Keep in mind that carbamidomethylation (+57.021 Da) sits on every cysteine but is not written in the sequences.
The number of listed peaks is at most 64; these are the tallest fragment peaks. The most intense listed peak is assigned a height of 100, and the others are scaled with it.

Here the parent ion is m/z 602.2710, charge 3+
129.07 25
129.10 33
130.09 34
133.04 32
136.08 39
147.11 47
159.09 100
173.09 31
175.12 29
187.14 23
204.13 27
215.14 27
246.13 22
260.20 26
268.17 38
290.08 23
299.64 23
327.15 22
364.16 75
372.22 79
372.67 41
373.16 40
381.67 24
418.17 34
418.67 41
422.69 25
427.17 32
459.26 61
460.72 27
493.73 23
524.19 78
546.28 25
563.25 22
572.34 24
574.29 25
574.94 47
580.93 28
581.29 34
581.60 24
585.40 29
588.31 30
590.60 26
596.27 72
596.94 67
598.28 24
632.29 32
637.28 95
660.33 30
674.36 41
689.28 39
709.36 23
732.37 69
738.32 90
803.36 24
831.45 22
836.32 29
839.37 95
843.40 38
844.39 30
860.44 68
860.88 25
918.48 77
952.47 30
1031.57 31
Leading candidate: QFRNCM[+15.9949]LTTLCCGK
Match probability: 0.99
Modifications: oxidation on M6
Calculated mass: 1803.7889 Da
Precursor mass error: +1.3 ppm
Measured neutral mass: 1803.791 Da
Stretches of unproven order: Q1-N4, C5-M6
Fragment assignments:
129.07 25 ?
129.10 33 y1-H2O
130.09 34 y1-NH3
133.04 32 imm C(cam)
136.08 39 ?
147.11 47 y1
159.09 100 ?
173.09 31 ?
175.12 29 ?
187.14 23 ?
204.13 27 y2
215.14 27 ?
246.13 22 ?
260.20 26 ?
268.17 38 ?
290.08 23 ?
299.64 23 ?
327.15 22 ?
364.16 75 y3
372.22 79 ?
372.67 41 ?
373.16 40 ?
381.67 24 ?
418.17 34 b6-H2O++
418.67 41 ?
422.69 25 ?
427.17 32 b6++
459.26 61 ?
460.72 27 ?
493.73 23 ?
524.19 78 y4
546.28 25 b4
563.25 22 ?
572.34 24 ?
574.29 25 ?
574.94 47 ?
580.93 28 ?
581.29 34 ?
581.60 24 ?
585.40 29 ?
588.31 30 ?
590.60 26 ?
596.27 72 prec-H2O+++
596.94 67 ?
598.28 24 ?
632.29 32 b10-H2O++
637.28 95 y5
660.33 30 ?
674.36 41 ?
689.28 39 b5-NH3
709.36 23 ?
732.37 69 ?
738.32 90 y6
803.36 24 ?
831.45 22 ?
836.32 29 b6-NH3
839.37 95 y7
843.40 38 ?
844.39 30 ?
860.44 68 ?
860.88 25 ?
918.48 77 ?
952.47 30 y8
1031.57 31 ?

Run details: Sample organism: Mus musculus. Conditions of this sample: material: retina; genotype: wild type; health: healthy; time: postnatal day 38; setting: dark rearing to postnatal day 28, then cyclic light rearing for 9 days; sex: female. Protease used: trypsin. Mass spectrometer Q Exactive, fragmentation HCD.